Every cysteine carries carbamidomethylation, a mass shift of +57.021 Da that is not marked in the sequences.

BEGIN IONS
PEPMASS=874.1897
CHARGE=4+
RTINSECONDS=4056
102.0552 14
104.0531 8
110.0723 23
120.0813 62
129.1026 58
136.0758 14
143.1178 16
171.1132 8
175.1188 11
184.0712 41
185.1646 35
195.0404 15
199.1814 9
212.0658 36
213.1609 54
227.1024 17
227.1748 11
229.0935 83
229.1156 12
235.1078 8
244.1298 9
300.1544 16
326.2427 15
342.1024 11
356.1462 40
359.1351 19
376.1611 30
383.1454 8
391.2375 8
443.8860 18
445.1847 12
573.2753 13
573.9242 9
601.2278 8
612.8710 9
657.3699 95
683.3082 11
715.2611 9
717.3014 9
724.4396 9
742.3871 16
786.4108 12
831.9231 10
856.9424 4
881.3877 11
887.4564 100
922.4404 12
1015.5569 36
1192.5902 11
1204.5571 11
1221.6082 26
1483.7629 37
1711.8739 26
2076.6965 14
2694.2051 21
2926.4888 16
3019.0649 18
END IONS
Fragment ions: 102.0552 = immonium E, 104.0531 = immonium M, 110.0723 = immonium H, 120.0813 = immonium F, 143.1178 = internal GI-28, 171.1132 = internal GI, 175.1188 = y1, 212.0658 = b2-17, 227.1024 = internal PE, 229.0935 = b2, 235.1078 = internal FS, 244.1298 = internal SVG, 300.1544 = internal GIE, 356.1462 = internal PEE, 359.1351 = b3-17, 376.1611 = b3, 445.1847 = b4-18, 657.3699 = y6, 742.3871 = y13^2, 786.4108 = y7, 887.4564 = y8, 1015.5569 = y9, 1204.5571 = b11, 1483.7629 = y13, 1711.8739 = y15
Top candidate: NNFSVGIEDDITHLNLPMPEEIKTEPTGNIR 90%
Modified residues: none | Explained intensity: 58% | Bond coverage: 10 of 30 | Source protein: Pyruvate:ferredoxin (Flavodoxin) oxidoreductase (nifJ, A0AAE6IUL6) | Residues: 388-418

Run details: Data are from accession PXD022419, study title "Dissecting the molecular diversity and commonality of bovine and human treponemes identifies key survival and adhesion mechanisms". Conditions of this sample: material: cell pellet. Peptides were generated by digestion with trypsin. Mass spectrometer: Q Exactive.